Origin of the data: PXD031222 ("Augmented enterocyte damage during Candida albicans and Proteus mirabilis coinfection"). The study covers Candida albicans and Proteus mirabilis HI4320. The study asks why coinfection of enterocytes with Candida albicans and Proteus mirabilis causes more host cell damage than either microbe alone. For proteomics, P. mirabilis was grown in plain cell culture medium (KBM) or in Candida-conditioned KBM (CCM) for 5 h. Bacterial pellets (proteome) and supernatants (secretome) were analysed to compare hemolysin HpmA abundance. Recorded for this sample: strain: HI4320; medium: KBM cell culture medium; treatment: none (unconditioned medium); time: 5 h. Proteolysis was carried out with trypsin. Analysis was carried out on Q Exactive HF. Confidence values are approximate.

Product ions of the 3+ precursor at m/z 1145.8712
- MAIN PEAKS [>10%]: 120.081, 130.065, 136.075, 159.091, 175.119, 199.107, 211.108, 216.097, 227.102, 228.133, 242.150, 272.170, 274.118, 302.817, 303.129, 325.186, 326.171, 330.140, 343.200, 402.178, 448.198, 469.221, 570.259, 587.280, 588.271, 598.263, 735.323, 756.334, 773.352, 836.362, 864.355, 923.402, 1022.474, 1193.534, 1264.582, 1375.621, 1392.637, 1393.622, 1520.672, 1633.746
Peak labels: immonium F = 120.081 | immonium Y = 136.075 | immonium W = 159.091 | y1 = 175.119 | int(PE-CO) = 199.107 | b2-NH3 = 211.108 | int(SQ) = 216.097 | int(PE) = 227.102 | b2 = 228.133 | int(LQ) = 242.150 | int(SW) = 274.118 | int(SQS) = 303.129 | int(PEV) = 326.171 | int(NSQ) = 330.140 | int(QSW) = 402.178 | int(FNW) = 448.198 | y3 = 469.221 | int(PEVFN) = 587.280 | y10-H2O++ = 588.271 | y4 = 598.263 | y5 = 735.323 | y6 = 836.362 | y7 = 923.402 | y8 = 1022.474 | y10 = 1193.534 | y11 = 1264.582 | y12 = 1392.637 | y13 = 1520.672
Interpretation: INSQSWQWPEVFNWLQQAGNVSTHEMYR
Estimated probability: 0.90
Chemical formula: C155H219N43O45S
Monoisotopic mass: 3434.5891 Da
Organism: Proteus mirabilis
Order taken from the database: I1-N2, S3-L15, G19-N20, M26-Y27